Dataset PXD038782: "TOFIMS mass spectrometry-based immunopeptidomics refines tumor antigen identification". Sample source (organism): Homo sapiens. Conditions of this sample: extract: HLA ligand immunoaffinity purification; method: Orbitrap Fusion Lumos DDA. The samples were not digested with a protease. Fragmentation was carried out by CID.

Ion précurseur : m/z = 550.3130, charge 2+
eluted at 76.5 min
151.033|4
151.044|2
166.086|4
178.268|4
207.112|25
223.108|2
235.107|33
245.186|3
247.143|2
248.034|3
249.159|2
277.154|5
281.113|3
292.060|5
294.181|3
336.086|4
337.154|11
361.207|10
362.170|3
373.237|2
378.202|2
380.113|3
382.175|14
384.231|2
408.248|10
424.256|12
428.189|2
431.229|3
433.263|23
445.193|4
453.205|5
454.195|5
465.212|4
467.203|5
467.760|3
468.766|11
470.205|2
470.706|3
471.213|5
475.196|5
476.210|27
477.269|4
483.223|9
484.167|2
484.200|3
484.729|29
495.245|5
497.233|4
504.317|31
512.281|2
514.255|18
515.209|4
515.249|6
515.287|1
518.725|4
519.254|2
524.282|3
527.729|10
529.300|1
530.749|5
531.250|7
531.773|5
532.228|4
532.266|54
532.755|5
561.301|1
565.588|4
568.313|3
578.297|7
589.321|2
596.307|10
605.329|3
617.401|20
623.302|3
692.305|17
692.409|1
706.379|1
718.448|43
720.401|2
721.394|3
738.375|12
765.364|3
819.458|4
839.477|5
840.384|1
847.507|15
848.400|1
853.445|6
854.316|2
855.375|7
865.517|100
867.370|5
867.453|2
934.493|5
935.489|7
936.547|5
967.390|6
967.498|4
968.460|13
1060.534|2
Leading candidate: YAFTLPLFK
Certainty: 0.99
Formula: C57H82N10O12 | Calculated monoisotopic mass: 1098.6114 Da | Explained intensity: 44% | Backbone bonds with an ion: 6 of 8 | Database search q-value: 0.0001 | Measured neutral mass: 1098.611 Da | Residues whose order the peaks leave open: P6-L7, F8-K9
Peak labels: 865.517 (y7) | 718.448 (y6) | 235.107 (b2) | 504.317 (y4) | 207.112 (a2) | 433.263 (y7(2+)) | 617.401 (y5) | 847.507 (y7-H2O) | 382.175 (b3) | 424.256 (y7-H2O(2+)) | 596.307 (b5) | 483.223 (b4) | 578.297 (b5-H2O) | 277.154 (y2-NH3) | 936.547 (y8) | 465.212 (b4-H2O) | 568.313 (a5) | 294.181 (y2)